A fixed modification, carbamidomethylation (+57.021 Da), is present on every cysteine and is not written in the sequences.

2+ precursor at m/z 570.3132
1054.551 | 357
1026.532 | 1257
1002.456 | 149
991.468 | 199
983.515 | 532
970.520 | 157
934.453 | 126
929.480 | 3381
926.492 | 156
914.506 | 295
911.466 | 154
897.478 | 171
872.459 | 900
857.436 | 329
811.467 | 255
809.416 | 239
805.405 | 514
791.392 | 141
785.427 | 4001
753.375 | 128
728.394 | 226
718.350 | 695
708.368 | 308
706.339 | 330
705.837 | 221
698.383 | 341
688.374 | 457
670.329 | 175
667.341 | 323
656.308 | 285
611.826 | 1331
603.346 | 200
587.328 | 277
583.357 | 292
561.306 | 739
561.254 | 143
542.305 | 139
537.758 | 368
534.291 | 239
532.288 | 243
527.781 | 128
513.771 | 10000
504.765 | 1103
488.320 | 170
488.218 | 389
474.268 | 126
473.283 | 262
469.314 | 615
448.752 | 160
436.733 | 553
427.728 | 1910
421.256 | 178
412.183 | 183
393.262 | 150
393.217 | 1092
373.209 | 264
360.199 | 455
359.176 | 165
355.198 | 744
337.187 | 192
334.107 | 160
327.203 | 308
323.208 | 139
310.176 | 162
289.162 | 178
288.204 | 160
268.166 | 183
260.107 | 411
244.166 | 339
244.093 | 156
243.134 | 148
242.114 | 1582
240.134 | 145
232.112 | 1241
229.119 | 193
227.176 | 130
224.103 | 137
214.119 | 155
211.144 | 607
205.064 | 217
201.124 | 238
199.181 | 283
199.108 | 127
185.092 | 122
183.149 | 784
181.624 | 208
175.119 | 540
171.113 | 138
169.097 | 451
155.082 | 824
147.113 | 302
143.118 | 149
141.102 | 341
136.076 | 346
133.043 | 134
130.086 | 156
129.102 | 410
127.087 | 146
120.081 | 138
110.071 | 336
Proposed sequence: IPGSPTNLANR (0.99)
Elemental formula: C48H82N16O16 | Monoisotopic mass: 1138.6095 Da | Intensity explained: 64% | Bonds covered: 10 of 10 | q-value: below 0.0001
What each peak is:
internal PG-CO: 127.087
internal PG: 155.082
internal PT-CO: 171.113
y1: 175.119
a2: 183.149
internal SP: 185.092
internal PT: 199.108
b2: 211.144
internal PGS-H2O: 224.103
internal PGS: 242.114
b3: 268.166
y2: 289.162
a4: 327.203
b4-H2O: 337.187
b4: 355.198
y3: 360.199
y7 2+: 393.217
y8-H2O 2+: 427.728
y8 2+: 436.733
y4: 473.283
y10-H2O 2+: 504.765
y10 2+: 513.771
precursor-H2O 2+: 561.306
y5: 587.328
b7: 667.341
y6: 688.374
y7: 785.427
y8: 872.459
y9-H2O: 911.466
y9: 929.480
y10: 1026.532
Another precursor seems to contribute: APIEGIGQPEK, charge 2, m/z 569.81; its peaks: y1 147.113, b2 169.097, y3 373.209, y7 728.394, y8 857.436, y9 970.520

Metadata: The specimen is from Cricetulus griseus. Sample conditions: strain: CHO-K1GS (non-antibody producing); material: cell pellet; medium: CD FortiCHO with 4 mM L-glutamine; treatment: cycloheximide before harvest; dose: 100 µg/ml for 5 min; time: 96 h (exponential phase). Protein cleavage by trypsin. Tandem mass spectra were obtained on Orbitrap Eclipse by means of HCD fragmentation.